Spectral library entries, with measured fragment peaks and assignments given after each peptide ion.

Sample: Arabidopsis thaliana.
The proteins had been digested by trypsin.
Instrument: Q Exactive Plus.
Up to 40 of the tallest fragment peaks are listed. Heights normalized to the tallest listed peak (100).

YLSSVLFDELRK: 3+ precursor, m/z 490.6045
110.072[9];
119.049[4];
120.081[31] (immonium F);
129.102[11] (y1-H2O);
130.065[20];
130.086[4] (y1-NH3);
136.076[100] (immonium Y);
147.113[7] (y1);
157.133[4];
159.092[8];
169.133[9];
175.119[8];
185.165[20] (int(VL-CO));
187.108[4] (int(SV));
197.128[13];
201.123[9] (int(LS));
213.160[4] (int(VL));
233.165[5];
246.156[4];
249.159[40] (a2);
256.129[20] (int(SSV-H2O));
262.151[4];
270.144[4];
274.138[10] (int(SSV));
277.153[6] (b2);
384.261[10];
416.296[6] (y3);
458.307[5];
460.762[8] (y7++);
545.341[9] (y4);
560.279[12];
571.397[16];
597.328[7] (y10++);
660.369[20] (y5);
670.460[5];
679.340[5];
767.513[18];
792.419[4] (b7-H2O);
807.434[33] (y6);
920.521[18] (y7)
Confidence: high, 99%